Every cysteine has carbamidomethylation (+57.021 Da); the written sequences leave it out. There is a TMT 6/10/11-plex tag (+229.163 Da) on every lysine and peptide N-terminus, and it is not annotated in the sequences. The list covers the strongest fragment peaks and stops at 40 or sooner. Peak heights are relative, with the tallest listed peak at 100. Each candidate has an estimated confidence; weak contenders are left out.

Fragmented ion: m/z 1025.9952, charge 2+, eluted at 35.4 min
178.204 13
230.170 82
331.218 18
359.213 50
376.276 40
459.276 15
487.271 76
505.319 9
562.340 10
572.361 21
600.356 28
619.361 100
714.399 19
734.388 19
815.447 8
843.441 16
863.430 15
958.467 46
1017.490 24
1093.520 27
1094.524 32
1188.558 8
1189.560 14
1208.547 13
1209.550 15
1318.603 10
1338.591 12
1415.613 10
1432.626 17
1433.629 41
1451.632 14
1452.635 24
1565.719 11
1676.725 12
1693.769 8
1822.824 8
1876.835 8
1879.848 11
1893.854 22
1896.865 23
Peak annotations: 230.170 = cleaved tag; 331.218 = a1; 359.213 = b1; 376.276 = y1; 459.276 = a2; 487.271 = b2; 505.319 = y2; 562.340 = y3; 572.361 = a3; 600.356 = b3; 619.361 = y4; 714.399 = b4; 734.388 = y5; 815.447 = a5; 843.441 = b5; 863.430 = y6; 958.467 = b6; 1017.490 = precursor-NH3²⁺; 1093.520 = y8; 1094.524 = y8 isotope; 1188.558 = b8; 1208.547 = y9; 1209.550 = y9 isotope; 1415.613 = b10-NH3; 1432.626 = b10; 1433.629 = y11-H2O; 1451.632 = y11; 1452.635 = y11 isotope
Top candidate: EQINEDTEEDGGEK
P(correct): 0.99
Close rivals: -
Formula: C78[13C]8H137N19[15N]2O36
Calculated monoisotopic mass: 2049.9744 Da
Mass error: +0.7 ppm
Intensity explained: 84%

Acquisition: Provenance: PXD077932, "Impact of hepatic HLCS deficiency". Sample source (organism): Mus musculus. The sample: run type: fraction series; material: liver; genotype: Hlcs floxed; time: 24 h fasted; tmt mix: eGFP-injected control and iCre-injected Hlcs liver knockout; fraction: 19. For digestion, trypsin was used. MS instrument: Orbitrap Fusion Lumos | fragmentation: HCD.